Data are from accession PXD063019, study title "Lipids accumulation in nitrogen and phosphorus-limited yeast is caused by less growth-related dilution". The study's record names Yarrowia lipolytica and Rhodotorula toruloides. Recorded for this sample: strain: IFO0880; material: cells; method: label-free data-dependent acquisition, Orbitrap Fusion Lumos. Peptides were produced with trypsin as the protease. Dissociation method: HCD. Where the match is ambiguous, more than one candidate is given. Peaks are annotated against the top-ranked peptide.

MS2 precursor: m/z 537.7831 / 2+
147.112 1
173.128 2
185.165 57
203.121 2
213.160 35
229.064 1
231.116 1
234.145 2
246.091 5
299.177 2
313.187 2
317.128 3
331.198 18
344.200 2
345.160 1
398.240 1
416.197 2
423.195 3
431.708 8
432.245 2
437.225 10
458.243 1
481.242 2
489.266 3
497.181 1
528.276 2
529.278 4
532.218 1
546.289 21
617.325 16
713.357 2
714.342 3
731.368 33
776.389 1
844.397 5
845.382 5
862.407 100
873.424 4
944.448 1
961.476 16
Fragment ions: [(147.112, "y1 +K"), (234.145, "y2 +S"), (331.198, "y3 +P"), (432.245, "y4 +T"), (489.266, "y5 +G"), (546.289, "y6 +G"), (617.325, "y7 +A"), (731.368, "y8 +N"), (862.407, "y9 +M"), (431.708, "y9(2+)"), (961.476, "y10 +V"), (481.242, "y10(2+)"), (213.160, "b2 +IV"), (344.200, "b3 +M"), (458.243, "b4 +N"), (529.278, "b5 +A"), (313.187, "y3-18"), (528.276, "y6-18"), (713.357, "y8-18"), (714.342, "y8-17"), (844.397, "y9-18"), (845.382, "y9-17"), (423.195, "y9-17(2+)"), (944.448, "y10-17"), (185.165, "a2"), (203.121, "internal VM-28"), (231.116, "internal VM"), (246.091, "internal MN"), (317.128, "internal MNA"), (345.160, "internal VMN"), (416.197, "internal VMNA")]
Putative peptide: IVMNAGGTPSK, confident, 99%
PTMs: none; Theoretical neutral mass: 1073.5539 Da; Precursor error: -2.1 ppm; Cleavages seen: 10 of 10; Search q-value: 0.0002; Residues the ladder does not order: none